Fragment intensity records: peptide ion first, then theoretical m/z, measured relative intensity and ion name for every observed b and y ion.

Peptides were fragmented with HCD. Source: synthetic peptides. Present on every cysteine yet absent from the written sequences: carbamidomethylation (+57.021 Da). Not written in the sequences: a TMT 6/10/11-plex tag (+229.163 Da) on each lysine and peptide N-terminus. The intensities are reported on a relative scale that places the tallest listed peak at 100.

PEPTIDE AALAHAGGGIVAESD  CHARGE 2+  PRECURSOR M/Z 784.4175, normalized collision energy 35
134.04, 2 y1
221.08, 5 y2
301.21, 2 b1
372.24, 2 b2
411.25, 8 b7 2+
439.76, 15 b8 2+
468.27, 100 b9 2+
485.33, 7 b3
524.81, 39 b10 2+
556.37, 20 b4
574.34, 19 b11 2+
609.86, 7 b12 2+
674.38, 3 b13 2+
693.42, 10 b5
764.46, 4 b6
821.48, 2 b7
935.53, 4 b9
1048.61, 3 b10
1147.68, 2 b11

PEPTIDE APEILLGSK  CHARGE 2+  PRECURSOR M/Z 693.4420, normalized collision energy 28
301.21, 100 b1
376.28, 11 y1
463.31, 6 y2
520.33, 33 y3
527.30, 13 b3
543.34, 18 y8 2+
633.41, 24 y4
640.39, 15 b4
746.50, 20 y5
753.47, 15 b5
859.58, 11 y6
866.55, 14 b6
923.58, 3 b7
988.62, 2 y7
1010.61, 3 b8
1085.68, 68 y8

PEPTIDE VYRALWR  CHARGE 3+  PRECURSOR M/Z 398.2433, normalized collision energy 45
175.12, 100 y1
324.71, 36 b3 2+
329.24, 77 b1
351.21, 1 y5 2+
360.22, 4 b4 2+
361.20, 34 y2
416.77, 2 b5 2+
432.75, 5 y6 2+
474.28, 16 y3
492.30, 24 b2
545.32, 28 y4
648.40, 5 b3

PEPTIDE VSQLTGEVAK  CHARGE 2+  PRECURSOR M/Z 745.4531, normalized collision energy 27
329.24, 100 b1
376.28, 71 y1
416.27, 37 b2
447.31, 52 y2
544.33, 43 b3
546.38, 48 y3
657.41, 68 b4
675.42, 14 y4
732.45, 66 y5
758.46, 52 b5
815.48, 9 b6
833.49, 73 y6
944.53, 42 b7
946.58, 35 y7
1043.59, 31 b8
1074.64, 18 y8
1114.63, 30 b9
1161.67, 79 y9

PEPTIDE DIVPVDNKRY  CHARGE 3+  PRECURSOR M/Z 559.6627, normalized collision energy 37
345.20, 35 b1
405.25, 59 y4 2+
458.28, 59 b2
557.35, 100 b3
560.82, 47 y7 2+
610.35, 8 y8 2+
666.90, 10 y9 2+
670.40, 12 b8 2+
809.48, 11 y4
868.50, 28 b6
924.51, 6 y5
1120.63, 31 y7

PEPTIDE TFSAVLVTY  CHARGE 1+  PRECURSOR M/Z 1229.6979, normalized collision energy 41
331.22, 39 b1
478.29, 37 b2
565.32, 100 b3
636.36, 100 b4
735.42, 44 b5
848.51, 6 b6

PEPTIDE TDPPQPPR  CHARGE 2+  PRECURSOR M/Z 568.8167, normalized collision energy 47
175.12, 14 y1
272.17, 3 y2
331.22, 15 b1
369.22, 20 y3
446.24, 93 b2
497.28, 3 y4
543.30, 22 b3
594.34, 8 y5
691.39, 100 y6
768.41, 5 b5

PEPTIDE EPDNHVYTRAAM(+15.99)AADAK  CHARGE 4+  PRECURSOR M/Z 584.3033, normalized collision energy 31
359.21, 10 b1
376.28, 15 y1
411.70, 67 b5 2+
447.31, 23 y2
461.24, 23 b6 2+
461.75, 12 y7 2+
495.25, 2 b11 3+
542.77, 2 b7 2+
544.27, 12 b12 3+
550.63, 8 y13 3+
562.34, 29 y3
567.95, 13 b13 3+
571.29, 46 b3
575.32, 4 y9 2+
588.64, 21 y14 3+
591.62, 6 b14 3+
625.84, 8 y10 2+
629.97, 10 b15 3+
633.38, 8 y4
659.33, 6 y16 3+
685.34, 48 b4
704.41, 6 y5
707.37, 100 y11 2+
742.38, 4 b11 2+
756.91, 46 y12 2+
815.90, 4 b12 2+
822.39, 6 b5
825.44, 2 y13 2+
851.41, 6 b13 2+
944.45, 2 b15 2+